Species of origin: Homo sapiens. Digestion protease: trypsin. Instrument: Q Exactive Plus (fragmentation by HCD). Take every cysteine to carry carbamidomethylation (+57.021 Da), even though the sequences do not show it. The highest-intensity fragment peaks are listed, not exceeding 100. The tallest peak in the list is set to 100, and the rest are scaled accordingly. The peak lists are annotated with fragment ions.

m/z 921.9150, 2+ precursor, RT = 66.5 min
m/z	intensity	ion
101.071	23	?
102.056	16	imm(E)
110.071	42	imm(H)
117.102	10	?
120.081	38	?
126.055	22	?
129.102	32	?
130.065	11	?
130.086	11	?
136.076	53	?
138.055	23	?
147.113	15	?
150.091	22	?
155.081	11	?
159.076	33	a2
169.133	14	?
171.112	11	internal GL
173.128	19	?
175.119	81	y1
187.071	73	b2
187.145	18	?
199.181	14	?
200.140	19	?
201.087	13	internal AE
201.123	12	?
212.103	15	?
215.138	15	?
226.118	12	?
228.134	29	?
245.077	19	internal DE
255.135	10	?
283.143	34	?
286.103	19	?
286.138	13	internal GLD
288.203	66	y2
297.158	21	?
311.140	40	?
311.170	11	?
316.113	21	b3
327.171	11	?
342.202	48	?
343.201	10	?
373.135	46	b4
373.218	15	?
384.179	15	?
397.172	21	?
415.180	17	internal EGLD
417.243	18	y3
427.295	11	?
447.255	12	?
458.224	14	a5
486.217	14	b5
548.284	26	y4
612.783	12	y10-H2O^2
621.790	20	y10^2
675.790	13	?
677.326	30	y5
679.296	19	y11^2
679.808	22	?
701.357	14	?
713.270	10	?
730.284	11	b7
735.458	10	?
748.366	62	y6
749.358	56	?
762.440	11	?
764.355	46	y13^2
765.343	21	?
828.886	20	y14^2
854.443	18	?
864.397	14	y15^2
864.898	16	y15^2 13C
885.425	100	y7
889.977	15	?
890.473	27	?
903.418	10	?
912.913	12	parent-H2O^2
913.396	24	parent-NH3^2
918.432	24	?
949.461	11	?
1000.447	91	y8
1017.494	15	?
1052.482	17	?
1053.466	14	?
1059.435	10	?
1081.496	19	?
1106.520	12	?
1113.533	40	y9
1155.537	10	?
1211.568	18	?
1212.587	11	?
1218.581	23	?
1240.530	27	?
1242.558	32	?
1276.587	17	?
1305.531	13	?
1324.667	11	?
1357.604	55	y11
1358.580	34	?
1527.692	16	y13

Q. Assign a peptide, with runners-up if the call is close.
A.
* DAEGLDEIDHAEMELR (0.99)

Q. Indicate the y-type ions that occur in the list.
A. y1, y2, y3, y4, y5, y6, y7, y8, y9, y10, y11, y13, y14 and y15.

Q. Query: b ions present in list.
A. b2, b3, b4, b5 and b7.

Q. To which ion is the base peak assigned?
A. Assignment for m/z 885.425: y7, i.e. the last 7 residues (HAEMELR), charge 1+.

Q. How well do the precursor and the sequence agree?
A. Compared with the calculated m/z (921.9124), the error amounts to +2.9 ppm.